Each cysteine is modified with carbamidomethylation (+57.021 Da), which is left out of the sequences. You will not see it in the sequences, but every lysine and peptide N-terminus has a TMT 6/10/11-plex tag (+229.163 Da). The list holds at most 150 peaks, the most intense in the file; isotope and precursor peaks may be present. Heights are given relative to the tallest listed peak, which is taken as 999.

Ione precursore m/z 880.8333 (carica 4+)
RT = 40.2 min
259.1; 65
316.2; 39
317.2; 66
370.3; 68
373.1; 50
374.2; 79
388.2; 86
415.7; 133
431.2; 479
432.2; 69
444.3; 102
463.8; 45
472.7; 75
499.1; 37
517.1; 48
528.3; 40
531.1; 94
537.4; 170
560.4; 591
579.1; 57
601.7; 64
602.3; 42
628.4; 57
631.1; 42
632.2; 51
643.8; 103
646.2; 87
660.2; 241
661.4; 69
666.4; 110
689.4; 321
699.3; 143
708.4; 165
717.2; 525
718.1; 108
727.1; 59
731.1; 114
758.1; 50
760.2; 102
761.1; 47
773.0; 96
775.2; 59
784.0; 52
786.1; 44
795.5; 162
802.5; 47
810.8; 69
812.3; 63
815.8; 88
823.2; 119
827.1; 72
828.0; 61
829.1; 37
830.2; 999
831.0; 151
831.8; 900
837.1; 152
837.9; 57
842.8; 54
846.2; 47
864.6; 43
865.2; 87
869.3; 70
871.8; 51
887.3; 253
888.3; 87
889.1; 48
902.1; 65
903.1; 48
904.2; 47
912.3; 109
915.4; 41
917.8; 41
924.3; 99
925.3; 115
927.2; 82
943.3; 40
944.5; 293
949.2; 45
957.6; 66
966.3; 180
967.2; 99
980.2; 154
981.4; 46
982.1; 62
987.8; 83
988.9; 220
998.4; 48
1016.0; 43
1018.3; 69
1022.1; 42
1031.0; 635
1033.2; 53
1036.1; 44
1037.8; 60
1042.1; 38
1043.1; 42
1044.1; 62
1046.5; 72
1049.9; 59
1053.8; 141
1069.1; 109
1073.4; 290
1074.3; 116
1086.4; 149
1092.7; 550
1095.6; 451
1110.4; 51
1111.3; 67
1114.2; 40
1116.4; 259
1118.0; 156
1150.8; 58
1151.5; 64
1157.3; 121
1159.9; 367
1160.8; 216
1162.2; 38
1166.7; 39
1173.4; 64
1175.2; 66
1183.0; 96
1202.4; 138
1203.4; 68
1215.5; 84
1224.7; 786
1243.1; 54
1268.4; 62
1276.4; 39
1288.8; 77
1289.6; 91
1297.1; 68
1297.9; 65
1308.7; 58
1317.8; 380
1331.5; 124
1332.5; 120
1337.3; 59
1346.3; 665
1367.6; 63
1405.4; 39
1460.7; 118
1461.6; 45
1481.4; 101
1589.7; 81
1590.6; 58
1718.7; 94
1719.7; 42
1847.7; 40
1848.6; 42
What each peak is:
317.2	y3
431.2	y5
560.4	y6
689.4	y7
760.2	y8
927.2	y9
1157.3	y11
643.8	y12 2+
708.4	y13 2+
773.0	y14 2+
837.1	y15 2+
966.3	y17 2+
1031.0	y18 2+
1095.6	y19 2+
1159.9	y20 2+
1224.7	y21 2+
1317.8	y23 2+
1346.3	y24 2+
531.1	b3
660.2	b4
717.2	b5
830.2	b6
887.3	b7
444.3	b7 2+
944.5	b8
1073.4	b9
537.4	b9 2+
1202.4	b10
1331.5	b11
666.4	b11 2+
1460.7	b12
1589.7	b13
795.5	b13 2+
1718.7	b14
1847.7	b15
924.3	b15 2+
988.9	b16 2+
1053.8	b17 2+
1118.0	b18 2+
1183.0	b19 2+
1481.4	b24 2+
1046.5	y19-H3PO4 2+
1086.4	y19-H2O 2+
1215.5	y21-H2O 2+
1297.1	y24-H3PO4 2+
699.3	b5-H2O
1367.6	b23-H3PO4 2+
259.1	a1
432.2	y5 iso1
661.4	b4 iso1
718.1	b5 iso1
761.1	y8 iso1
888.3	b7 iso1
1074.3	b9 iso1
1203.4	b10 iso1
1332.5	b11 iso1
1461.6	b12 iso1
1590.6	b13 iso1
1719.7	b14 iso1
1848.6	b15 iso1
ID: GDEEGLGGEEEEEEEEEEEDDS(ph)AEEGGAAR, 99%
Modified residues: phosphorylation on S22
Theoretical neutral mass: 3519.3169 Da
Explained intensity: 62%
Taxon: Homo sapiens
Order taken from the database: G1-E3, A28-R30

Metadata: The sample was obtained from Homo sapiens. Recorded for this sample: strain: HEK293T; material: cells; extract: phosphopeptide enrichment (Fe-NTA); fraction: 1. Cleaved with trypsin. Acquired on Orbitrap Fusion Lumos with CID. Fragment masses are of low resolution, good to about 0.5 m/z.